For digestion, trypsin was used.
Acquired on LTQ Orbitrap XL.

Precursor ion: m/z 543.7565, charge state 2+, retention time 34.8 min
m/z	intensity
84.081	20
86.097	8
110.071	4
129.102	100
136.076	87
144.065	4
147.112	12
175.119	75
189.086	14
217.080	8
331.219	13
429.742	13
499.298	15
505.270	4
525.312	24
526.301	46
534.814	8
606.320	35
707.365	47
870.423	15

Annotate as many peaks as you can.
175.119 (y1 +R), 505.270 (y4 +TQT), 606.320 (y5 +T), 707.365 (y6 +T), 870.423 (y7 +Y), 217.080 (b2 +DT), 189.086 (a2), 136.076 (immonium Y)

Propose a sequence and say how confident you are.
DTYTTTQTR
Probability: 99%

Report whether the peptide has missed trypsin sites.
Missed sites: 0.

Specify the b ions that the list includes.
b2.

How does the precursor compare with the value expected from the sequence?
The mass error is -0.4 ppm, as the calculated m/z is 543.7567.